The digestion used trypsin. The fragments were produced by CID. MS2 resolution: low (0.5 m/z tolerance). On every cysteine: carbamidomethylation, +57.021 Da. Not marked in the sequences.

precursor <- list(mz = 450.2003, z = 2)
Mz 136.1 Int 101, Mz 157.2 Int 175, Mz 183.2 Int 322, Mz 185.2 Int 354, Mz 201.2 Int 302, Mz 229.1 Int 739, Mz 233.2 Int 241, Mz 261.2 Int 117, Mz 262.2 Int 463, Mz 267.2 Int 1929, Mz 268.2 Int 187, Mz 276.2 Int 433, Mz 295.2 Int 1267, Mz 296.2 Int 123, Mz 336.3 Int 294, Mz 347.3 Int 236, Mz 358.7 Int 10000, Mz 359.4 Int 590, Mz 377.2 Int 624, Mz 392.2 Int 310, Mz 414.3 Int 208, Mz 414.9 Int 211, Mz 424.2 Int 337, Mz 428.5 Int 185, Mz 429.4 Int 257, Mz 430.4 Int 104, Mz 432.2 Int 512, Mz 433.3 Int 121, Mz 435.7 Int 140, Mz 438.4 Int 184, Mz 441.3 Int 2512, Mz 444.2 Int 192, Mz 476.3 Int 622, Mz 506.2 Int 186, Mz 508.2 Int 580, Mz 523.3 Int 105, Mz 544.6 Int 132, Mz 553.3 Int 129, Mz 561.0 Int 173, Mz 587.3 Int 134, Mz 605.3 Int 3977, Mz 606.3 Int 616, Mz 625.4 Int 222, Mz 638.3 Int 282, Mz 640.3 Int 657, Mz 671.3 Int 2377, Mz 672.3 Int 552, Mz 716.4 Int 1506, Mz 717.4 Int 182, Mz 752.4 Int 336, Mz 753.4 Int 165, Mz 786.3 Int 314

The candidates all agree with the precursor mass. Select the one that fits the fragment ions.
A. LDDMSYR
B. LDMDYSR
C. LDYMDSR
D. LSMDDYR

Option C. The b and y ions that match come to 4 for A, 6 for B, 10 for C and 2 for D.

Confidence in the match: 98%
What each peak is: {"201.2": "a2", "229.1": "b2", "262.2": "y2", "336.3": "y5++", "377.2": "y3", "392.2": "b3", "441.3": "precursor-H2O++", "508.2": "y4", "523.3": "b4", "638.3": "b5", "671.3": "y5", "672.3": "y5 M+1", "786.3": "y6"}